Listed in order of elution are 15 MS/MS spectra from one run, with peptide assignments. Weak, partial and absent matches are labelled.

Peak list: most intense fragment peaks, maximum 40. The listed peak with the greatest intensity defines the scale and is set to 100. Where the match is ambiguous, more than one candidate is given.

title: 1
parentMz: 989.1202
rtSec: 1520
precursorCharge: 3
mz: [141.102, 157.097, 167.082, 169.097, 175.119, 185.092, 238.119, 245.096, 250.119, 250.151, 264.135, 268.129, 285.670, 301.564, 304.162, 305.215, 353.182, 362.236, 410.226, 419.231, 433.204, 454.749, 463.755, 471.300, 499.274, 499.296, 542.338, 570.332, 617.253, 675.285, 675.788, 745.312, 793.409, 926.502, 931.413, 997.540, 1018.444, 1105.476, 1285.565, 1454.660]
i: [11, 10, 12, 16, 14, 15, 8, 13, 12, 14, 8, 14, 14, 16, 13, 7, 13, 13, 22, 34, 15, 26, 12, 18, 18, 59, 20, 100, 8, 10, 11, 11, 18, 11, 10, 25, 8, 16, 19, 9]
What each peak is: y1 +R = 175.12 | y2 +E = 304.16 | y3 +E = 433.20 | b1 +[TMTpro]-G = 362.24 | b2 +H = 499.30 | b2^2 = 250.15 | b3 +A = 570.33 | b3^2 = 285.67 | b7 = 926.50 | b7^2 = 463.76 | b8 +A = 997.54 | b8^2 = 499.27 | y5-H3PO4 = 617.25 | y6-H3PO4 = 745.31 | y8-H3PO4 = 931.41 | y9-H3PO4 = 1018.44 | y10-H3PO4 = 1105.48 | y12-H3PO4^2 = 675.29 | b6-H2O^2 = 419.23 | b7-H2O^2 = 454.75 | a2 = 471.30 | a3 = 542.34 | int. AP-CO = 141.10 | int. PS-CO = 157.10 | int. PS-H2O = 167.08 | int. AP = 169.10 | int. PS = 185.09 | int. PM[Oxidation] = 245.10 | int. PAPS = 353.18 | tag ion = 305.22 | y12-H3PO4^2 iso1 = 675.79
Call: [TMTpro]-GHAPSTAAPAPSPAPM[Oxidation]SSSVQS[Phospho]DEER with an M+1 precursor (fairly high)
Backbone bonds with an ion: 8 of 25; Precursor neutral mass: 2964.339 Da (M+1 peak)

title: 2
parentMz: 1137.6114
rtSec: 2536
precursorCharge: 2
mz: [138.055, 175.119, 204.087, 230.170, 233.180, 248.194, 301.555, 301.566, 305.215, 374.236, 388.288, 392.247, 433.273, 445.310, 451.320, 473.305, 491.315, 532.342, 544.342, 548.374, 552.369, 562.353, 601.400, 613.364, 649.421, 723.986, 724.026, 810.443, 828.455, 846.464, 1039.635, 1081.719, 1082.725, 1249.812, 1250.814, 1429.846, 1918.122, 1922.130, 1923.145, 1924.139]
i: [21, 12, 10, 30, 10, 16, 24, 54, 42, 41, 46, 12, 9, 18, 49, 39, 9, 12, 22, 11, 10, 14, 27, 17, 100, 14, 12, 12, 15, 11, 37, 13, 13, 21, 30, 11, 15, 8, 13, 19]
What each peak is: y1 +K[TMTpro] = 451.32 | y2 +T = 552.37 | y3 +P = 649.42 | y4 +K[TMTpro] = 1081.72 | y6 +PA = 1249.81 | b1 +[TMTpro]-S = 392.25 | b2 +V = 491.32 | b3 +A = 562.35 | b2-H2O = 473.31 | b3-H2O = 544.34 | int. PAK[TMTpro] = 601.40 | tag ion = 305.22 | y4 iso1 = 1082.73 | y6 iso1 = 1250.81
Call: [TMTpro]-SVAS[Phospho]S[Phospho]QPAK[TMTpro]PTK[TMTpro] with an M+1 precursor (fairly high); or [TMTpro]-S[Phospho]VAS[Phospho]SQPAK[TMTpro]PTK[TMTpro] with an M+1 precursor (very low); or [TMTpro]-S[Phospho]VASS[Phospho]QPAK[TMTpro]PTK[TMTpro] with an M+1 precursor (very low)
These differ only in where the modification sits.
Backbone bonds with an ion: 8 of 11; Precursor neutral mass: 2273.208 Da (M+1 peak)

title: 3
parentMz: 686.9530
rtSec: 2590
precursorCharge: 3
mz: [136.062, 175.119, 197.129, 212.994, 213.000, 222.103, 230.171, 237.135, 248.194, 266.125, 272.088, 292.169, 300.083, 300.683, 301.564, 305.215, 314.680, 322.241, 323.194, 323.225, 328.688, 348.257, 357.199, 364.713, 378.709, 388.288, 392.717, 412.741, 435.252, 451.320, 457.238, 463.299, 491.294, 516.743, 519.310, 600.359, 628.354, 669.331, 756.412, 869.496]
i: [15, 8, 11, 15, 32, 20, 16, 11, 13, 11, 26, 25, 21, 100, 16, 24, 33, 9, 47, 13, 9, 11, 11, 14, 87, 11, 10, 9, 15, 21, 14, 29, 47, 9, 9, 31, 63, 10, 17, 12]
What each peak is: nothing assigned
Call: no peptide assigned
Precursor neutral mass: 2057.837 Da

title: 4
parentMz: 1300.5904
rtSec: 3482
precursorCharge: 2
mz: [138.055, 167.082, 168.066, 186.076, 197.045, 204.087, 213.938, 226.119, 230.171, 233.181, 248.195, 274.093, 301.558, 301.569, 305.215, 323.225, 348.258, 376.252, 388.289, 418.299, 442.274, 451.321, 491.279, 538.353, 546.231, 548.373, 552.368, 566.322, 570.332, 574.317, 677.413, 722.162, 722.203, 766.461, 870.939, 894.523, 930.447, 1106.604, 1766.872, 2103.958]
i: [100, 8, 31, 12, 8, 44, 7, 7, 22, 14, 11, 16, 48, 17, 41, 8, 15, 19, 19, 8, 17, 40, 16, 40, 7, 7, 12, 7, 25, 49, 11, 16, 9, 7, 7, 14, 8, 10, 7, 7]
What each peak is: y1 +K[TMTpro] = 451.32 | y2 +S = 538.35 | y4 +LD = 766.46 | y6 +GA = 894.52 | y8 +PN[Deamidated] = 1106.60 | b1 +[TMTpro]-A = 376.25 | b2 +D = 491.28 | b3-H3PO4 = 574.32 | a1 = 348.26 | tag ion = 305.22
Call: [TMTpro]-ADT[Phospho]PS[Phospho]GDEQEPN[Deamidated]GALDSK[TMTpro] (medium); or [TMTpro]-ADT[Phospho]PS[Phospho]GDEQEPNGALDSK[TMTpro] with an M+1 precursor (very low)
Deamidation and a 13C precursor both add about 1 Da.
Precursor neutral mass: 2599.166 Da

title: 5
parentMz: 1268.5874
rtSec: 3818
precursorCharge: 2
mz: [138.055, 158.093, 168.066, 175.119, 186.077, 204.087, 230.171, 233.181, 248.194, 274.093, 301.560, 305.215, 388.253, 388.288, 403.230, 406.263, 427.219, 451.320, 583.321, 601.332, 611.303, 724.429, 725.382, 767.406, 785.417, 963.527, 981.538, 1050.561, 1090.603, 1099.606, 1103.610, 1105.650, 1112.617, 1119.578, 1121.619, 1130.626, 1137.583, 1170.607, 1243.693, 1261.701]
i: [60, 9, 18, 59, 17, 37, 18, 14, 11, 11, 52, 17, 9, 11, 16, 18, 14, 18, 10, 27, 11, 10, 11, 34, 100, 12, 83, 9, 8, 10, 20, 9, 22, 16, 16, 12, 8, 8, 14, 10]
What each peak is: y1 +R = 175.12 | y3 +LD = 403.23 | y5 +PT = 601.33 | y7 +PS = 785.42 | y9 +PV = 981.54 | b1 +[TMTpro]-T = 406.26 | y1-NH3 = 158.09 | y5-H2O = 583.32 | y7-H2O = 767.41 | y9-H2O = 963.53 | y10-H3PO4 = 1050.56 | y11-H3PO4 = 1137.58 | int. PTLD = 427.22 | int. PSPTLD = 611.30 | tag ion = 305.22
Call: [TMTpro]-TS[Phospho]S[Phospho]K[TMTpro]ESS[Phospho]PVPSPTLDR (low); or [TMTpro]-TS[Phospho]SK[TMTpro]ES[Phospho]S[Phospho]PVPSPTLDR (very low); or [TMTpro]-TSS[Phospho]K[TMTpro]ES[Phospho]S[Phospho]PVPSPTLDR (very low)
These differ only in where the modification sits.
Precursor neutral mass: 2535.160 Da

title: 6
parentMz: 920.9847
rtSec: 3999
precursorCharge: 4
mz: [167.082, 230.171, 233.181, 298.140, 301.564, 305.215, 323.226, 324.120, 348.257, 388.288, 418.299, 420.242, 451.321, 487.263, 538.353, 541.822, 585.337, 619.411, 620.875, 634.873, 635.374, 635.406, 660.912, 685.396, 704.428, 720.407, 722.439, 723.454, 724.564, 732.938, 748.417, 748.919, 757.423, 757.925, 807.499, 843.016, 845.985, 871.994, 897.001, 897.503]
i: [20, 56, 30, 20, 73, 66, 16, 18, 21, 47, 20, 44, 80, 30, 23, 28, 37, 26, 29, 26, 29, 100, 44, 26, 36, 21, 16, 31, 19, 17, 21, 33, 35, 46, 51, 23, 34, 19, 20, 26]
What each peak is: y1 +K[TMTpro] = 451.32 | y2 +S = 538.35 | y3 +P = 635.41 | y4 +S = 722.44 | b1 +[TMTpro]-D = 420.24 | b4^2 +K[TMTpro]TE = 541.82 | b5^2 +S = 585.34 | b6^2 +V = 634.87 | b7^2 +T = 685.40 | b9^2 +SG = 757.42 | y4-H2O = 704.43 | y7-H3PO4^2 = 660.91 | y9-H3PO4^2 = 732.94 | y11-H3PO4^2 = 845.99 | b9-H2O^2 = 748.42 | b12-H3PO4^2 = 897.00 | tag ion = 305.22 | b6^2 iso1 = 635.37 | b9-H2O^2 iso1 = 748.92 | b9^2 iso1 = 757.93 | b12-H3PO4^2 iso1 = 897.50
Call: [TMTpro]-DK[TMTpro]TESVTSGPLS[Phospho]PEGSPS[Phospho]K[TMTpro]SPSK[TMTpro] with an M+2 precursor (low); or [TMTpro]-DK[TMTpro]TESVTSGPLS[Phospho]PEGSPSK[TMTpro]S[Phospho]PSK[TMTpro] with an M+2 precursor (very low); or [TMTpro]-DK[TMTpro]TESVTS[Phospho]GPLSPEGSPS[Phospho]K[TMTpro]SPSK[TMTpro] with an M+2 precursor (very low); or [TMTpro]-DK[TMTpro]TESVTS[Phospho]GPLSPEGSPSK[TMTpro]S[Phospho]PSK[TMTpro] with an M+2 precursor (very low)
These differ only in where the modification sits.
Precursor neutral mass: 3679.910 Da (M+2 peak)

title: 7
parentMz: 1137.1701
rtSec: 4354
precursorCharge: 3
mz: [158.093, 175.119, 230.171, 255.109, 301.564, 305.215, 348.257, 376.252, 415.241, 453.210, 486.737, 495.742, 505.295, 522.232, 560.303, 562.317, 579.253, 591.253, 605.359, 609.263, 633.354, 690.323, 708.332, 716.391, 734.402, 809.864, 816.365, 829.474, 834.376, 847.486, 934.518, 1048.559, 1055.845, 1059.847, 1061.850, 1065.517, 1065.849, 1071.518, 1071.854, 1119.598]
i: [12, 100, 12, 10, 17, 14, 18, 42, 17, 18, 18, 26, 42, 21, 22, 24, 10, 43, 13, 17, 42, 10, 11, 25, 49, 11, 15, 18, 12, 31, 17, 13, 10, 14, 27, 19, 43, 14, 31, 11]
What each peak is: y1 +R = 175.12 | y3 +YD = 453.21 | b1 +[TMTpro]-A = 376.25 | b2 +E = 505.30 | b3 +G = 562.32 | b4 +A = 633.35 | b5 +T = 734.40 | b6 +L = 847.49 | b7 +S = 934.52 | b8 +N = 1048.56 | b9 +A = 1119.60 | y1-NH3 = 158.09 | y4-H3PO4 = 522.23 | y5-H3PO4 = 609.26 | y6-H3PO4 = 708.33 | y13-H3PO4^2 = 690.32 | b5-H2O = 716.39 | b6-H2O = 829.47 | a1 = 348.26 | a4 = 605.36 | tag ion = 305.22
Call: [TMTpro]-AEGATLSNATGAVESTS[Phospho]QAGDRGSVSS[Phospho]YDR with an M+1 precursor (very low); or [TMTpro]-AEGATLSNATGAVES[Phospho]TSQAGDRGSVSS[Phospho]YDR with an M+1 precursor (very low); or [TMTpro]-AEGATLSNAT[Phospho]GAVESTSQAGDRGSVSS[Phospho]YDR with an M+1 precursor (very low); or [TMTpro]-AEGATLSNATGAVEST[Phospho]SQAGDRGSVSS[Phospho]YDR with an M+1 precursor (very low)
These differ only in where the modification sits.
Precursor neutral mass: 3408.488 Da (M+1 peak)

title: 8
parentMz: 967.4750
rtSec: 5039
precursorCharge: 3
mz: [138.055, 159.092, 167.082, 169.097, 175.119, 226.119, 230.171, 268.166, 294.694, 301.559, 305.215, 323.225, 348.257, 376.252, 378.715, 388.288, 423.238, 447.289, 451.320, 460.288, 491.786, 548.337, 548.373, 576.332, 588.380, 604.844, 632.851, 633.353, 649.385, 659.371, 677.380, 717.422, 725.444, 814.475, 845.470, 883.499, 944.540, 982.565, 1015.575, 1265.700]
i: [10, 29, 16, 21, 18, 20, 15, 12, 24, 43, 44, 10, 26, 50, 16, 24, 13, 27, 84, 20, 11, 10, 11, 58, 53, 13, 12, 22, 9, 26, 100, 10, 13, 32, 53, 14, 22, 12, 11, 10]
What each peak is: y1 +K[+304.2071] = 451.32 | y2 +H = 588.38 | y2^2 = 294.69 | y3 +E = 717.42 | y4 +P = 814.48 | b1 +[+304.2071]-A = 376.25 | b2 +A = 447.29 | b3 +E = 576.33 | b4 +T = 677.38 | b6 +PA = 845.47 | b7 +V = 944.54 | b8 +A = 1015.58 | y5-H3PO4 = 883.50 | y6-H3PO4 = 982.57 | y6-H3PO4^2 = 491.79 | y9-H3PO4^2 = 632.85 | b4-H2O = 659.37 | a1 = 348.26 | a3 = 548.34 | a4 = 649.39 | int. PA = 169.10 | int. PQ = 226.12 | int. PAV = 268.17 | Imm-W = 159.09 | tag ion = 305.22 | y9-H3PO4^2 iso1 = 633.35
Call: [+304.2071]-AAETPAVASC[+58.0055]WSGPQVS[+79.9663]PEHK[+304.2071] with an M+2 precursor (fairly high)
Precursor neutral mass: 2899.403 Da (M+2 peak)

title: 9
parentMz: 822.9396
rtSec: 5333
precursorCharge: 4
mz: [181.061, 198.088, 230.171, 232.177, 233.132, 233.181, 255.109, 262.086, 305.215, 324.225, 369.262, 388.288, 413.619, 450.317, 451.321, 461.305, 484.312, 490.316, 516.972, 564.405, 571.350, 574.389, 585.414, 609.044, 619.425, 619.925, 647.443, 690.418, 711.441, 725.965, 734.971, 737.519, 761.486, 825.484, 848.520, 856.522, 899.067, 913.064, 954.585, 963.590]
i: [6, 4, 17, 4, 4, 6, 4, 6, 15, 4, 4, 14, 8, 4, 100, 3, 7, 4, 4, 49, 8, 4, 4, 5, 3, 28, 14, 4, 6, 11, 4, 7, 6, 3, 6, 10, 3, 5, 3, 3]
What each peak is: y1 +K[TMTpro] = 451.32 | y2 +L = 564.41 | y3 +M[Oxidation] = 711.44 | y4 +N = 825.48 | b1 +[TMTpro]-K[TMTpro] = 737.52 | b1^2 = 369.26 | b2^2 +K[TMTpro] = 585.41 | b5^3 +S[Phospho]PD = 516.97 | y3-CH4SO = 647.44 | y4-CH4SO = 761.49 | b3-H3PO4^2 = 619.93 | b5-H3PO4^2 = 725.97 | b7-H3PO4^2 = 856.52 | b8-H3PO4^2 = 913.06 | b9-H3PO4^2 = 963.59 | int. NM[Oxidation] = 262.09 | tag ion = 305.22
Call: [TMTpro]-K[TMTpro]K[TMTpro]S[Phospho]PDFNLTGSQS[Phospho]NM[Oxidation]LK[TMTpro] with an M+1 precursor (low); or [TMTpro]-K[TMTpro]K[TMTpro]S[Phospho]PDFNLTGS[Phospho]QSNM[Oxidation]LK[TMTpro] with an M+1 precursor (very low)
These differ only in where the modification sits.
Precursor neutral mass: 3287.729 Da (M+1 peak)

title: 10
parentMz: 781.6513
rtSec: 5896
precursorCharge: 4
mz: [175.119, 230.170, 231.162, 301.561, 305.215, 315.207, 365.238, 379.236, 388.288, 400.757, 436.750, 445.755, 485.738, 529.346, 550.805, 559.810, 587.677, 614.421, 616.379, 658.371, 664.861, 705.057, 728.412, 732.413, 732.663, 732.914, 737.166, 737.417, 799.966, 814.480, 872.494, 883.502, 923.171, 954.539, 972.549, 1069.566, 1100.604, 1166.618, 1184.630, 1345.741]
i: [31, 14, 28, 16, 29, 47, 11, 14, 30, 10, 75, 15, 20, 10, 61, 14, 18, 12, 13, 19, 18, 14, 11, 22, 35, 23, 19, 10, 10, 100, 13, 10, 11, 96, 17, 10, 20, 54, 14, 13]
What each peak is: y1 +R = 175.12 | y4 +LQL = 529.35 | y5 +S = 616.38 | y7 +PT = 814.48 | b1^2 +[TMTpro]-R = 231.16 | b5^2 = 485.74 | y8-H3PO4 = 883.50 | y9-H3PO4 = 954.54 | y10-H3PO4 = 1069.57 | y11-H3PO4 = 1166.62 | y12-H3PO4^2 = 799.97 | b3-H3PO4^2 = 315.21 | b4-H3PO4^2 = 379.24 | b5-H3PO4 = 872.49 | b5-H3PO4^2 = 436.75 | b7-H3PO4 = 1100.60 | b7-H3PO4^2 = 550.81 | b9-H3PO4^2 = 664.86 | tag ion = 305.22
Call: [TMTpro]-RVS[Phospho]QDLDVEK[TMTpro]PDAS[Phospho]PTSLQLR with an M+1 precursor (low)
Precursor neutral mass: 3122.576 Da (M+1 peak)

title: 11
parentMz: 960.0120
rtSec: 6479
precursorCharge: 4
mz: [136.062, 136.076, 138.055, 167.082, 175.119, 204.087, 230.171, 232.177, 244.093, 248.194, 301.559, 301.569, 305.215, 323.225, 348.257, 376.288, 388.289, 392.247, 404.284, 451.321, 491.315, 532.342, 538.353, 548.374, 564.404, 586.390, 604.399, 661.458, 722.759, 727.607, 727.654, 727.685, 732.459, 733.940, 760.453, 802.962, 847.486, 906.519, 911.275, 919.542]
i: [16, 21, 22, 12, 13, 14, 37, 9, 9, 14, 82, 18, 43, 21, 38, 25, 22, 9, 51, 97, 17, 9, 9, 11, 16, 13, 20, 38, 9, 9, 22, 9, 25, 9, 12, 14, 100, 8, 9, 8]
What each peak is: y1 +K[TMTpro] = 451.32 | y2 +L = 564.40 | y3 +P = 661.46 | y5 +EE = 919.54 | y7^2 +K[TMTpro]D = 733.94 | b1 +[TMTpro]-V = 404.28 | b2 +S = 491.32 | b3 +L = 604.40 | b4 +Q = 732.46 | b5 +D = 847.49 | b3-H2O = 586.39 | a1 = 376.29 | int. QD = 244.09 | tag ion = 305.22
Call: [TMTpro]-VSLQDPS[Phospho]ALATSK[TMTpro]ESS[Phospho]K[TMTpro]DEEPLK[TMTpro] with an M+1 precursor (very low); or [TMTpro]-VSLQDPS[Phospho]ALATS[Phospho]K[TMTpro]ESSK[TMTpro]DEEPLK[TMTpro] with an M+1 precursor (very low); or [TMTpro]-VSLQDPS[Phospho]ALATSK[TMTpro]ES[Phospho]SK[TMTpro]DEEPLK[TMTpro] with an M+1 precursor (very low); or [TMTpro]-VSLQDPSALATS[Phospho]K[TMTpro]ESS[Phospho]K[TMTpro]DEEPLK[TMTpro] with an M+1 precursor (very low)
These differ only in where the modification sits.
Precursor neutral mass: 3836.019 Da (M+1 peak)

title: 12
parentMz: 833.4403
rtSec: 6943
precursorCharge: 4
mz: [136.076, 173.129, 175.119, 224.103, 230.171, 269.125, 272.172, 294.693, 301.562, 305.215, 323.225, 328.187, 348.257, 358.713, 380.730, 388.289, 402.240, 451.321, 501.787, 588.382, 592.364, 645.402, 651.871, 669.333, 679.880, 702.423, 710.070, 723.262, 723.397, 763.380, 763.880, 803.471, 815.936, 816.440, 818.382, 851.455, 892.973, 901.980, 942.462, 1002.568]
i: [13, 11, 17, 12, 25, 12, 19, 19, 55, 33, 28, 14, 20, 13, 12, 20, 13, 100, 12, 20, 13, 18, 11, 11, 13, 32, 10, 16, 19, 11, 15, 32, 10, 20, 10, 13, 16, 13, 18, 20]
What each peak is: y1 +K[TMTpro] = 451.32 | y2 +H = 588.38 | y2^2 = 294.69 | y3 +G = 645.40 | y4 +G = 702.42 | y5 +T = 803.47 | y5^2 = 402.24 | y7 +AQ = 1002.57 | y7^2 = 501.79 | b3-H3PO4^2 = 358.71 | b10-H3PO4^2 = 679.88 | b11-H3PO4^2 = 723.40 | b11-H2O^2 = 763.38 | b13-H3PO4^2 = 815.94 | b14-H3PO4^2 = 851.46 | b15-H3PO4^2 = 901.98 | b15-NH3^2 = 942.46 | int. VLD = 328.19 | tag ion = 305.22 | b11-H2O^2 iso1 = 763.88 | b13-H3PO4^2 iso1 = 816.44
Call: [TMTpro]-WRS[Phospho]LGSLSQGSANATVLDVAQTGGHK[TMTpro] with an M+2 precursor (low); or [TMTpro]-WRSLGS[Phospho]LSQGSANATVLDVAQTGGHK[TMTpro] with an M+2 precursor (very low); or [TMTpro]-WRSLGSLS[Phospho]QGSANATVLDVAQTGGHK[TMTpro] with an M+2 precursor (very low)
These differ only in where the modification sits.
Precursor neutral mass: 3329.732 Da (M+2 peak)

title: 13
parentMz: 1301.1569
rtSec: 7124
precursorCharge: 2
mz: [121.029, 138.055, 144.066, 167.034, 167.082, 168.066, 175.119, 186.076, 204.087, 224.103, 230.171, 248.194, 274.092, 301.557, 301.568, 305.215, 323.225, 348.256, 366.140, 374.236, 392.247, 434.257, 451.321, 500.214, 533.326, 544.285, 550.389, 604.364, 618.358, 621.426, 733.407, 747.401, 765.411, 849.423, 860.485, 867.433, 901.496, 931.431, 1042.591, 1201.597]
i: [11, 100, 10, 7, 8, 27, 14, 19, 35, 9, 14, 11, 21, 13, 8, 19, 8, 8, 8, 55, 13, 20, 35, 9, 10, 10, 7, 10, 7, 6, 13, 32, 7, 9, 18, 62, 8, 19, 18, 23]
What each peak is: y1 +K[TMTpro] = 451.32 | y2 +V = 550.39 | y3 +A = 621.43 | b1 +[TMTpro]-E = 434.26 | b2 +V = 533.33 | b3 +A = 604.36 | b4 +E = 733.41 | b6-H3PO4 = 901.50 | tag ion = 305.22
Call: [TMTpro]-EVAEVS[Phospho]PLS[Phospho]AANM[Oxidation]SIAVK[TMTpro] with an M+1 precursor (medium); or [TMTpro]-EVAEVS[Phospho]PLSAANM[Oxidation]S[Phospho]IAVK[TMTpro] with an M+1 precursor (very low)
These differ only in where the modification sits.
Precursor neutral mass: 2600.299 Da (M+1 peak)

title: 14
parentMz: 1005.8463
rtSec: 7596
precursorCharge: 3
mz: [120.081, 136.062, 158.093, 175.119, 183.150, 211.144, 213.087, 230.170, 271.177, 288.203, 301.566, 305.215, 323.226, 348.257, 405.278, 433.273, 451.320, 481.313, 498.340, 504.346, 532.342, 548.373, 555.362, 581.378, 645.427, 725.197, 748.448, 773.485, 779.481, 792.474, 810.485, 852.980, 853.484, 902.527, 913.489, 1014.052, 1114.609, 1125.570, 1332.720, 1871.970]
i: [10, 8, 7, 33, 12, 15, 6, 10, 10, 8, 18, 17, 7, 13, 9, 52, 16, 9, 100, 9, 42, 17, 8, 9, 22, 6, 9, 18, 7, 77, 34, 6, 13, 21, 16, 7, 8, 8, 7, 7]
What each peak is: y1 +R = 175.12 | y2 +I = 288.20 | y4 +PI = 498.34 | b1 +[TMTpro]-Q = 433.27 | b2 +V = 532.34 | b3 +L = 645.43 | b4 +Q = 773.49 | b5 +E = 902.53 | b7 +PD = 1114.61 | b9 +FA = 1332.72 | y1-NH3 = 158.09 | y2-NH3 = 271.18 | y4-NH3 = 481.31 | y5-H3PO4 = 581.38 | y7-H3PO4 = 792.47 | b15-H3PO4^2 = 1014.05 | a1 = 405.28 | a2 = 504.35 | int. PI-CO = 183.15 | int. PI = 211.14 | int. PD = 213.09 | Imm-F = 120.08 | tag ion = 305.22
Call: [TMTpro]-QVLQEPDFAQS[Phospho]LLRDPNT[Phospho]PIIR with an M+1 precursor (high)
Backbone bonds with an ion: 10 of 21; Precursor neutral mass: 3014.517 Da (M+1 peak)

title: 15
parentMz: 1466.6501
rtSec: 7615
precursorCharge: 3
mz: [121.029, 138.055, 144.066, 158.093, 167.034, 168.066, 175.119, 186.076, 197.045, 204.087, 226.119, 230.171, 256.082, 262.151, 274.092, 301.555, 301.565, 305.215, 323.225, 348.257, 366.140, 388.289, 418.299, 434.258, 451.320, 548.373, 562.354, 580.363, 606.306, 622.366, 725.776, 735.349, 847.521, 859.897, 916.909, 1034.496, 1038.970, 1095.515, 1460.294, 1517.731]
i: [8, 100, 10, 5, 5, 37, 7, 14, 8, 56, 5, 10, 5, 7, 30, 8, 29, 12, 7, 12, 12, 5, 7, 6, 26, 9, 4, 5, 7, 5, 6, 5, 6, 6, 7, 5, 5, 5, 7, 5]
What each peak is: y1 +R = 175.12 | y2 +S = 262.15 | y13 = 1517.73 | b1 +[TMTpro]-E = 434.26 | b3 +GD = 606.31 | b4 +E = 735.35 | b7 +LGE = 1034.50 | b14^2 = 916.91 | y1-NH3 = 158.09 | parent-H2O^3 = 1460.29 | tag ion = 305.22
Call: [TMTpro]-EGDELGEGERPEDDTAAIELS[Phospho]S[Phospho]DEAVEVEEVIEESR with an M+1 precursor (very low); or [TMTpro]-EGDELGEGERPEDDT[Phospho]AAIELSS[Phospho]DEAVEVEEVIEESR with an M+1 precursor (very low); or [TMTpro]-EGDELGEGERPEDDT[Phospho]AAIELS[Phospho]SDEAVEVEEVIEESR with an M+1 precursor (very low)
These differ only in where the modification sits.
Precursor neutral mass: 4396.928 Da (M+1 peak)

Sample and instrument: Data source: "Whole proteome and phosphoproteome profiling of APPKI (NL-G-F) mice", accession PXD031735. The sample is from Mus musculus. Recorded for this sample: material: brain. Digest: trypsin. Instrument: Q Exactive HF (fragmentation by HCD).